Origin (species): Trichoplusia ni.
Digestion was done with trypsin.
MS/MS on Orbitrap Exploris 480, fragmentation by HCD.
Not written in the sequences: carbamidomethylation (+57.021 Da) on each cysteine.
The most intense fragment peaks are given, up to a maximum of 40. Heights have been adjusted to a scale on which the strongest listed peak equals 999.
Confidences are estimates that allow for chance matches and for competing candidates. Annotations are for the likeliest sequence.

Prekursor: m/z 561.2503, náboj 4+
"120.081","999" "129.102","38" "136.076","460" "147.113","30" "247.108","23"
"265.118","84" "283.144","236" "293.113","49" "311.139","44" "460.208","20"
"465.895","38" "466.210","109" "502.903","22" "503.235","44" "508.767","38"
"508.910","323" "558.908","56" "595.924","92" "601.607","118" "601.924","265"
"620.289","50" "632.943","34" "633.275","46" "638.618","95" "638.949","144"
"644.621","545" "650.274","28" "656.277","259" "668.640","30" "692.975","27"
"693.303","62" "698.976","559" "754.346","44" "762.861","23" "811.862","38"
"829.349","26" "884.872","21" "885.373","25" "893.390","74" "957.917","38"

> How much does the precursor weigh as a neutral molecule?
2240.972 Da; that is (m/z − 1.00728) times 4.

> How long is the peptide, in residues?
Residues: 16.

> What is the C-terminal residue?
K, lysine.

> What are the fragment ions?
147.113 (y1 +K) | 620.289 (y9++) | 465.895 (y10+++ +R) | 762.861 (y11++ +E) | 508.910 (y11+++) | 601.607 (y13+++ +YD) | 644.621 (y14+++ +E) | 698.976 (y15+++ +Y) | 311.139 (b2 +FY) | 601.924 (b13+++) | 656.277 (b14+++ +Y) | 129.102 (y1-H2O) | 754.346 (y11-NH3++) | 811.862 (y12-NH3++) | 957.917 (y14-NH3++) | 893.390 (b13-H2O++) | 283.144 (a2) | 265.118 (internal-YE-CO) | 293.113 (internal-YE) | 120.081 (immonium F) | 136.076 (immonium Y)

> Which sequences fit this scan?
* FYEYDERPACRRCYEK (prob. 99%)

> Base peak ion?
Identity of m/z 120.081: immonium F - the immonium ion of phenylalanine.

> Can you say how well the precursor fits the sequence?
A theoretical m/z of 561.2506 puts the error at -0.5 ppm.

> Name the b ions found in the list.
b2, b13 and b14.